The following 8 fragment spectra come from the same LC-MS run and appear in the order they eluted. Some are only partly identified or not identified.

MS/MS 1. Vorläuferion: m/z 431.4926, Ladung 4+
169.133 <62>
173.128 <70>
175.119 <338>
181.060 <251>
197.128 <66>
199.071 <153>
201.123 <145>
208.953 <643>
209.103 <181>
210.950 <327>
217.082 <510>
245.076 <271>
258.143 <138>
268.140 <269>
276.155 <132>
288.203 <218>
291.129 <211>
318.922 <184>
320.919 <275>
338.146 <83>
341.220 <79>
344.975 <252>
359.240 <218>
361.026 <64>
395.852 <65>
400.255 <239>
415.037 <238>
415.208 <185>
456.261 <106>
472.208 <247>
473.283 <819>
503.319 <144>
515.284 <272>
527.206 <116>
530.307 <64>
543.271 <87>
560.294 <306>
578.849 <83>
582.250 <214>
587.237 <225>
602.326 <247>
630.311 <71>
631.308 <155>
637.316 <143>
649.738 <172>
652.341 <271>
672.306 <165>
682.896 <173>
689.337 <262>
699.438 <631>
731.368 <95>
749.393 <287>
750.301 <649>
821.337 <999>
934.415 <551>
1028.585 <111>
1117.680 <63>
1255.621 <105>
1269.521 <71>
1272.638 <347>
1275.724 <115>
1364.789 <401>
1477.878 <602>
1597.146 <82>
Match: DEIAHKVETPVKVEK at M+1, firm
Assignments: 699.438 (y6) | 1477.878 (y13) | 217.082 (a2) | 1364.789 (y12) | 245.076 (b2) | 682.896 (y12++) | 503.319 (y4) | 258.143 (y2-H2O) | 276.155 (y2) | 456.261 (y8-H2O++) | 578.849 (y10++) | 341.220 (y6-H2O++)

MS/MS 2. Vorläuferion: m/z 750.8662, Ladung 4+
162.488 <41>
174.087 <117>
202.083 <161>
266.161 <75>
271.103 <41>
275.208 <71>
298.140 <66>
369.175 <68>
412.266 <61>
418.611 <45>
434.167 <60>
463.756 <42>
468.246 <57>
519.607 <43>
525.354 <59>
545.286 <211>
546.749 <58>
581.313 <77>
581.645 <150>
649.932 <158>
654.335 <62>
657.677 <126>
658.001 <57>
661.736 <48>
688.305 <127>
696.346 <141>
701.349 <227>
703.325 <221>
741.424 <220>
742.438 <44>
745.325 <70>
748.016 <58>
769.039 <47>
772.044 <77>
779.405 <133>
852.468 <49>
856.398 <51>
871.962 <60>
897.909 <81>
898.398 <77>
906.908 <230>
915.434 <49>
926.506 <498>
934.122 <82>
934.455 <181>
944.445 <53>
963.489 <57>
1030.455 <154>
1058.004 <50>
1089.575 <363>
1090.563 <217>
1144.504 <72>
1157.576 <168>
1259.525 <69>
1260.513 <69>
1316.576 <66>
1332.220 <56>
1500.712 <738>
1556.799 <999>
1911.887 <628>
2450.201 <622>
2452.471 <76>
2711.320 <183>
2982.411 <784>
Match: NSSYVHGGLDNN[+0.9840]GKPAEAVYGQSEIHKK, fair
Assignments: 1556.799 (y14) | 1911.887 (b19) | 2450.201 (y23) | 926.506 (y8) | 1089.575 (y9) | 906.908 (b18++) | 741.424 (y6) | 545.286 (y9++) | 202.083 (b2) | 1030.455 (b10) | 581.645 (y16+++ 13C) | 688.305 (b6) | 657.677 (y18+++) | 174.087 (a2) | 897.909 (b18-H2O++) | 581.313 (y16+++) | 898.398 (b9-NH3) | 266.161 (internal-HK) | 1144.504 (b11) | 275.208 (y2) | 745.325 (b7) | 1259.525 (b12) | 369.175 (internal-PAEA) | 298.140 (internal-PAE) | 412.266 (y3) | 434.167 (b4-H2O) | 525.354 (y4) | 468.246 (internal-PAEAV) | 852.468 (y7-NH3) | 915.434 (b9) | 519.607 (y14+++) | 463.756 (y8++) | 271.103 (b3-H2O)

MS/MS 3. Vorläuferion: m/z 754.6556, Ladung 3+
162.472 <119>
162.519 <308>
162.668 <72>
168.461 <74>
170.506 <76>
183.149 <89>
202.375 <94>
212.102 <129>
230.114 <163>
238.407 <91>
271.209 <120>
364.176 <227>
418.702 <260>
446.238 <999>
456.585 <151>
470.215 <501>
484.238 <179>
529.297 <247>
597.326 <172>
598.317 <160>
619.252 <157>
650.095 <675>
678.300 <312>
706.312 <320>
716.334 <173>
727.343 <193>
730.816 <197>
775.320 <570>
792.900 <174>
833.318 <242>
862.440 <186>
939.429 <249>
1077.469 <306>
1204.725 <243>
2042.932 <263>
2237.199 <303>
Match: IPN[+0.9840]GTLPNC[+57.0215]T[+79.9663]SSPDSGHPSSR, fair
Assignments: 446.238 (y4) | 470.215 (y9++) | 939.429 (y9) | 833.318 (y15++) | 364.176 (y7++) | 727.343 (y7) | 484.238 (b5) | 597.326 (b6) | 183.149 (a2)

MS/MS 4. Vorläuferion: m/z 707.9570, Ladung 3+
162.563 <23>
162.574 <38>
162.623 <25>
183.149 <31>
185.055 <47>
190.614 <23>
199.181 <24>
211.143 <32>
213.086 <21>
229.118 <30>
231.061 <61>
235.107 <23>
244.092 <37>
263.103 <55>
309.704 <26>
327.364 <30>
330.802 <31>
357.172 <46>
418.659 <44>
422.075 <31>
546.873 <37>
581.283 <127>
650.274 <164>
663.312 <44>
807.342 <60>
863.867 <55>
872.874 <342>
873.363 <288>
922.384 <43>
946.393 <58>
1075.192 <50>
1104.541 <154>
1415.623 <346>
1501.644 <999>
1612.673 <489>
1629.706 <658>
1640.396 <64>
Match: DDFDQSGGGFRDEDFMGGR[+14.0157], speculative
Assignments: 1501.644 (y14) | 1629.706 (y15) | 1612.673 (y15-NH3) | 872.874 (y16++) | 581.283 (y5) | 231.061 (b2) | 807.342 (y7-H2O) | 946.393 (y17++) | 863.867 (y16-H2O++) | 263.103 (internal-DF) | 922.384 (y8-H2O) | 244.092 (internal-DQ) | 235.107 (internal-DF-CO)

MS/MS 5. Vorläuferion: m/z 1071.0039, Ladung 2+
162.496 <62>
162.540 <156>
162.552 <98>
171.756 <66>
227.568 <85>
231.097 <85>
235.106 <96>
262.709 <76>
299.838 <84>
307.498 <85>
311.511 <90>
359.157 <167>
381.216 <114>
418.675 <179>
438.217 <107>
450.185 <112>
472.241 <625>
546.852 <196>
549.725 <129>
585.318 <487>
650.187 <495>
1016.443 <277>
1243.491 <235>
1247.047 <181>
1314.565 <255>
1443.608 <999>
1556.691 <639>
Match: ITEQLIEANNN[+0.9840]GDFEAYAK, tentative; or ITEQLIEANN[+0.9840]NGDFEAYAK, speculative; or ITEQLIEAN[+0.9840]NNGDFEAYAK, speculative
Localization is not certain.
Assignments for the first candidate: 1443.608 (y13) | 1556.691 (y14) | 472.241 (b4) | 1314.565 (y12) | 359.157 (internal-TEQ) | 381.216 (y3) | 235.106 (internal-AY) | 231.097 (internal-TE)

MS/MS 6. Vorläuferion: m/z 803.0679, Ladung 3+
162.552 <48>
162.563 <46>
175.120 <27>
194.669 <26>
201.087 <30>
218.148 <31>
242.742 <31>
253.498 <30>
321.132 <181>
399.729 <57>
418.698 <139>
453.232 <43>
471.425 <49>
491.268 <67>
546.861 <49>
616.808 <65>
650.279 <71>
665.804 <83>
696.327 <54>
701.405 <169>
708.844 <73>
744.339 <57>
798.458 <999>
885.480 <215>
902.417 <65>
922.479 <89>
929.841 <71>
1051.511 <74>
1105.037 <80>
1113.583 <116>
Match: LC[+57.0215]DVAHLLENQNNSPPIC[+57.0215]LAK at M+1, good
Assignments: 798.458 (y7) | 885.480 (y8) | 701.405 (y6) | 1113.583 (y10) | 922.479 (b8) | 1051.511 (b9) | 491.268 (y4) | 399.729 (y7++) | 696.327 (b6) | 218.148 (y2)

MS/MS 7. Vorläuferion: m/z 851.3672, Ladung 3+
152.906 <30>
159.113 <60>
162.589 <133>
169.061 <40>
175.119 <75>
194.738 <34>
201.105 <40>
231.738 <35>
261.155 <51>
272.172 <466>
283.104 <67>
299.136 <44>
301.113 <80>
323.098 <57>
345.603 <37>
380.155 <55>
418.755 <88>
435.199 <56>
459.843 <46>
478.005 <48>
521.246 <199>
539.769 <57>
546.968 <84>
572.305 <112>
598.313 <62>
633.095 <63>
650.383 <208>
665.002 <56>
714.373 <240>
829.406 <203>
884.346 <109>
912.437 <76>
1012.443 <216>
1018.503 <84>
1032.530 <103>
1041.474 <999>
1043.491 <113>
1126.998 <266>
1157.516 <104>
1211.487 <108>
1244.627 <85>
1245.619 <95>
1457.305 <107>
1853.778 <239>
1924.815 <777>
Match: EGNPMVAGFQDDLDPDDAELEPR with a sodium ion in place of a proton (+21.982 Da); the site is not settled, tentative
Assignments: 1041.474 (y9) | 1924.815 (y17) | 272.172 (y2) | 714.373 (y6) | 1853.778 (y16) | 1012.443 (y18++) | 829.406 (y7) | 521.246 (y9++) | 301.113 (b3) | 175.119 (y1) | 283.104 (b3-H2O) | 380.155 (b4-H2O) | 169.061 (b2-H2O)

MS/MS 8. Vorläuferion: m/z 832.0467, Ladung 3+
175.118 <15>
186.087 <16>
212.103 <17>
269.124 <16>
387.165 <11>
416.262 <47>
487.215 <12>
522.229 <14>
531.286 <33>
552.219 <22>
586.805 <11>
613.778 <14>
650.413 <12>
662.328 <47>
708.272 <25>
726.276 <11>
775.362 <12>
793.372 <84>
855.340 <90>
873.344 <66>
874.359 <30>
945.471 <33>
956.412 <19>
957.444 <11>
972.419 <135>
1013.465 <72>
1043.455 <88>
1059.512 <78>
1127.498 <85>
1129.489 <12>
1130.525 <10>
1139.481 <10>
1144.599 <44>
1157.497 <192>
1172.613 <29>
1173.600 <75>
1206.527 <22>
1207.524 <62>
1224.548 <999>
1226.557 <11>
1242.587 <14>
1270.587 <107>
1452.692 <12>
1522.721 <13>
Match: RLS[+79.9663]DSSFVANLPNGYMMDLQR, good; or RLSDS[+79.9663]SFVANLPNGYMMDLQR, speculative
Localization is not certain.
Assignments for the first candidate: 1224.548 (y10) | 1157.497 (b10) | 972.419 (b8) | 1270.587 (b11) | 855.340 (b7-H2O) | 1043.455 (b9) | 1127.498 (y9) | 793.372 (y6) | 1059.512 (b10-H3PO4) | 1013.465 (y8) | 873.344 (b7) | 1207.524 (y10-NH3) | 662.328 (y5) | 416.262 (y3) | 531.286 (y4) | 945.471 (b9-H3PO4) | 1172.613 (b11-H3PO4) | 708.272 (b6-H2O) | 552.219 (b4) | 1206.527 (y10-H2O) | 212.103 (internal-PN) | 186.087 (internal-AN) | 269.124 (internal-PNG) | 175.118 (y1) | 1242.587 (a11) | 522.229 (b9++) | 1522.721 (y13) | 775.362 (b7-H3PO4) | 586.805 (b11-H3PO4++) | 726.276 (b6) | 1139.481 (b10-H2O)

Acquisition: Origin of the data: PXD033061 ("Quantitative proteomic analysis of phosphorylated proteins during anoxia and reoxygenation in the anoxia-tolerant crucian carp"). The origin of the sample is Carassius carassius. Experimental condition: material: brain; extract: phosphopeptides (TiO2 enrichment). The proteins were cleaved with trypsin. The mass spectrometer used for acquisition was Q Exactive.